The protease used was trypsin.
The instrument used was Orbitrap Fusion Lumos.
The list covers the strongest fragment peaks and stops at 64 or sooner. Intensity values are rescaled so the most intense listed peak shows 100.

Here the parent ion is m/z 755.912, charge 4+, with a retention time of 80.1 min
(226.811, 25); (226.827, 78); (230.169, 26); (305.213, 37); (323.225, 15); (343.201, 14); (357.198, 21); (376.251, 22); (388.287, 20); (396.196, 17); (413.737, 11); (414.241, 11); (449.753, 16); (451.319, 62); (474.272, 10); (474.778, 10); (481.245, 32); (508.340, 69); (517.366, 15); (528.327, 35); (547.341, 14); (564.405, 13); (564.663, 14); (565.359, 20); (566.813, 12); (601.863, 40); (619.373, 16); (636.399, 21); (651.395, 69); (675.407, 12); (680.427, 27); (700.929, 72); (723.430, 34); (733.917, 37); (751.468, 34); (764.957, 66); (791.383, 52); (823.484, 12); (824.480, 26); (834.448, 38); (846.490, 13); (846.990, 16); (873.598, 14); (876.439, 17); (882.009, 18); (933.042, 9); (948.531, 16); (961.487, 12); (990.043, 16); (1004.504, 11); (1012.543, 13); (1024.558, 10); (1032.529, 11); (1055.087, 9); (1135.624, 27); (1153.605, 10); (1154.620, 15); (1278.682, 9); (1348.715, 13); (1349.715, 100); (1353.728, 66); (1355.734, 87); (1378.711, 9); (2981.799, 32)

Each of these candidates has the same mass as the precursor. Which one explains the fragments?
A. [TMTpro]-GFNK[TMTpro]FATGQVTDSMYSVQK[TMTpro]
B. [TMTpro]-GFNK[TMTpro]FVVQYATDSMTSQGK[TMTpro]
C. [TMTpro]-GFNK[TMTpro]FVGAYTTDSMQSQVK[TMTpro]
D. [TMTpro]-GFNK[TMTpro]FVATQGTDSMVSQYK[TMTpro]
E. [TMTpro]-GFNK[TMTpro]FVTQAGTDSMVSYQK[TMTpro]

It's B: [TMTpro]-GFNK[TMTpro]FVVQYATDSMTSQGK[TMTpro]. Matched b and y ions stand at 3 for A, 13 for B, 5 for C, 4 for D and 4 for E.

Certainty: 99%
Marked peaks: 305.213 -> tag ion; 451.319 -> y1; 474.272 -> int FVVQ; 508.340 -> y2; 528.327 -> b4++; 601.863 -> b5++; 619.373 -> y3-NH3; 636.399 -> y3; 651.395 -> b6++; 700.929 -> b7++; 723.430 -> y4; 764.957 -> b8++; 824.480 -> y5; 846.490 -> b9++; 846.990 -> b9++ isotope; 882.009 -> b10++; 990.043 -> b12++